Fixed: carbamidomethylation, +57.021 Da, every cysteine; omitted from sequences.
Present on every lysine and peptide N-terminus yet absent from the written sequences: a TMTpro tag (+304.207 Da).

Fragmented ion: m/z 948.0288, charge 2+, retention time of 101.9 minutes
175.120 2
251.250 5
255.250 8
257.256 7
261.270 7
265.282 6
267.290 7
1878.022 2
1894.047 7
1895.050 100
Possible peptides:
1. LGSSSLGSASSIQAAVR (low)
Observed mass: 1894.043 Da
Fragment annotation:
| m/z | ion |
|---|---|
| 175.12 | y1 |
| 1895.05 | precursor |

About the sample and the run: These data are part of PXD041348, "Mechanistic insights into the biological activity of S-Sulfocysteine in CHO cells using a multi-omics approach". The sample was obtained from Cricetulus griseus. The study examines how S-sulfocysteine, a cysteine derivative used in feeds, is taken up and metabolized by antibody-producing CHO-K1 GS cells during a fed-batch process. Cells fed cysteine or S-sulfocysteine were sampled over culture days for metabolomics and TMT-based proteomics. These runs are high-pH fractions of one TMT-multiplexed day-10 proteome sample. Recorded for this sample: run type: fraction series; strain: CHO-K1 GS; material: cells; extract: tryptic peptides, high pH reversed-phase fraction; fraction: fraction 4. Cleaved with trypsin. MS instrument: timsTOF Pro.